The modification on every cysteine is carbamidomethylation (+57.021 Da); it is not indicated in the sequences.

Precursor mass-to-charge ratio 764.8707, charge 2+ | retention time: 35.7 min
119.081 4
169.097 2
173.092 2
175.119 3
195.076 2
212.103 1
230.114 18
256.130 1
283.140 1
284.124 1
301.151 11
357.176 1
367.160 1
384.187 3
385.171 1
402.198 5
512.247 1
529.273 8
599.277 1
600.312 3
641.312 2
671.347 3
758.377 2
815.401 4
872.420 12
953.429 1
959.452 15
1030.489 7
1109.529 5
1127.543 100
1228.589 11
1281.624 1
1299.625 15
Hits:
- TQATPASGGSAAPAADR 99%
Modifications: none; Molecular formula: C61H101N21O25; Monoisotopic mass: 1527.7277 Da; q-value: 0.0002; Precursor neutral mass: 1527.727 Da; Cleavage: one end was not made by the enzyme; Order not fixed by the main ion series: T1-Q2, P13-D16
Annotated peaks: 169.097 -> int PA; 173.092 -> int AT; 175.119 -> y1; 212.103 -> b2-H2O; 230.114 -> b2; 256.130 -> int PAS; 283.140 -> b3-H2O; 284.124 -> b3-NH3; 301.151 -> b3; 357.176 -> int TPAS; 384.187 -> b4-H2O; 385.171 -> b4-NH3; 402.198 -> b4; 512.247 -> y5-NH3; 529.273 -> y5; 600.312 -> y6; 641.312 -> y15-H2O^2; 671.347 -> y7; 758.377 -> y8; 815.401 -> y9; 872.420 -> y10; 959.452 -> y11; 1030.489 -> y12; 1109.529 -> y13-H2O; 1127.543 -> y13; 1228.589 -> y14; 1281.624 -> y15-H2O; 1299.625 -> y15

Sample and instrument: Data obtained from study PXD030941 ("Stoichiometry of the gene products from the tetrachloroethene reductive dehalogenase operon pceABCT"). Digest: trypsin. MS instrument: Orbitrap Exploris 480.